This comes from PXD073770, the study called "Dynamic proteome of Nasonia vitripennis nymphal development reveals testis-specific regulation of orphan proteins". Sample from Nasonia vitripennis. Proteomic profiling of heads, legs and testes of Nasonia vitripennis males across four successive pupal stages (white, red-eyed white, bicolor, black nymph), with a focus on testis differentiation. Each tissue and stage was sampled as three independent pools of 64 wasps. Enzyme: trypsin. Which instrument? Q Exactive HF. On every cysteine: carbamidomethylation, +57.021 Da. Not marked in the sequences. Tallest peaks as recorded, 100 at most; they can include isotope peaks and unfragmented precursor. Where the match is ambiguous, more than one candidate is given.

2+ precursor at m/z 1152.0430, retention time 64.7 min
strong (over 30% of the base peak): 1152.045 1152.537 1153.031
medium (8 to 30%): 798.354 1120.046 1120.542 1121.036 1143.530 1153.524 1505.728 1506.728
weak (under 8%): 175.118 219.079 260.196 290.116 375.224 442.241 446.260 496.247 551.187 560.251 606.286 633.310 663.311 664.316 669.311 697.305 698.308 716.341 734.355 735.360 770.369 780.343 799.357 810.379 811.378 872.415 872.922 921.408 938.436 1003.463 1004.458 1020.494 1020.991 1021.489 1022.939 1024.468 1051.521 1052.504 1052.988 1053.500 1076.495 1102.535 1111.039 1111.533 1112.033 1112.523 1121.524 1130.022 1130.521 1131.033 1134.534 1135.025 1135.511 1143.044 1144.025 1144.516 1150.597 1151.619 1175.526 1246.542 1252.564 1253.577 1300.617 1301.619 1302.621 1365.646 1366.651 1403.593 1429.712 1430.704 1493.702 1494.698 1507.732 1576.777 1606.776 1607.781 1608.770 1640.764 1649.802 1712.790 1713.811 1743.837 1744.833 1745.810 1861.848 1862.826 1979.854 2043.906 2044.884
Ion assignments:
mz,ion
260.196,y2
375.224,y3
446.260,y4
496.247,b6-CH4SO
560.251,b6
606.286,y5
633.310,b7-CH4SO
663.311,y6
664.316,y6 iso1
669.311,a7
697.305,b7
698.308,b7 iso1
734.355,b8-CH4SO
735.360,b8-CH4SO iso1
780.343,b8-H2O
798.354,b8
799.357,b8 iso1
810.379,y7
811.378,y7 iso1
872.415,y15++
872.922,y15++ iso1
921.408,y8-NH3
938.436,y8
1020.494,y19-CH4SO++
1020.991,y19-CH4SO++ iso1
1021.489,y19-CH4SO++ iso2
1051.521,y9
1052.504,y19++
1120.046,parent-CH4SO++
1120.542,parent-CH4SO++ iso1
1121.036,parent-CH4SO++ iso2
1143.044,parent-H2O++
1143.530,parent-NH3++
1144.025,parent-NH3++ iso1
1152.045,parent++
1152.537,parent++ iso1
1153.031,parent++ iso2
1153.524,parent++ iso3
1252.564,b12
1253.577,b12 iso1
1365.646,b13
1366.651,b13 iso1
1429.712,b14-CH4SO
1430.704,b14-CH4SO iso1
1493.702,b14
1494.698,b14 iso1
1505.728,y13
1506.728,y13 iso1
1507.732,y13 iso2
1576.777,b15-CH4SO
1606.776,y14
1607.781,y14 iso1
1640.764,b15
1743.837,y15
1744.833,y15 iso1
2043.906,b19
Peptide: AQGM[+15.9949]GVHTPEEVLQFGCADLK (almost certain)
Explained intensity: 83%
Bond coverage: 12 of 20
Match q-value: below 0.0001
Observed mass: 2302.071 Da
Stretches of unproven order: A1-Q2, G3-V6, P9-V12, L20-K21